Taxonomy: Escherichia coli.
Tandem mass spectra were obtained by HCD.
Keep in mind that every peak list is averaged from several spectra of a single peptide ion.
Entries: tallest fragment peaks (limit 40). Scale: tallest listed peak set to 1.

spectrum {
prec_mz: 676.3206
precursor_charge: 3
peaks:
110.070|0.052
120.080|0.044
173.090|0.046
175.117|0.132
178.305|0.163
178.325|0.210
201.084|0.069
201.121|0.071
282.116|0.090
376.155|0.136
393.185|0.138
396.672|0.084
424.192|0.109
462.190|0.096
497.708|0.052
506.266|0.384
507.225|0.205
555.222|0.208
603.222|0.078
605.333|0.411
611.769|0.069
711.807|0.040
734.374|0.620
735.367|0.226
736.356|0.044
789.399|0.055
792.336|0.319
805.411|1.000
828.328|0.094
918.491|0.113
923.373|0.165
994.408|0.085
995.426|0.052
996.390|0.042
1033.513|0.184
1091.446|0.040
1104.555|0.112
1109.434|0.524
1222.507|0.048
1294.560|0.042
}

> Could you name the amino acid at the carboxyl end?
It is arginine (R).

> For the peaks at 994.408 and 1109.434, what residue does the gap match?
A gap of 115.026 fits aspartate (D), residue mass 115.027.

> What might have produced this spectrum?
1. SGHPGAPMGMADIAEVLW(diox)R (0.99)

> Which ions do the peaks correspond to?
mz,ion
110.070,immonium H
173.090,AE-CO internal
175.117,y_1+
201.084,AE internal
282.116,b_3+
376.155,y_2-NH3+
393.185,y_2+
396.672,b_9++
462.190,b_10++
497.708,b_11++
506.266,y_3+
507.225,b_6+
555.222,b_12++
603.222,PMGMAD internal
605.333,y_4+
611.769,b_13++
711.807,b_15++
734.374,y_5+
735.367,y_5+ 13C
792.336,b_9+
805.411,y_6+
918.491,y_7+
923.373,b_10+
994.408,b_11+
995.426,b_11+ 13C
1033.513,y_8+
1104.555,y_9+
1109.434,b_12+
1222.507,b_13+

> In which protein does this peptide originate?
Transketolase 1 (tktA, P27302), residues 24 to 42.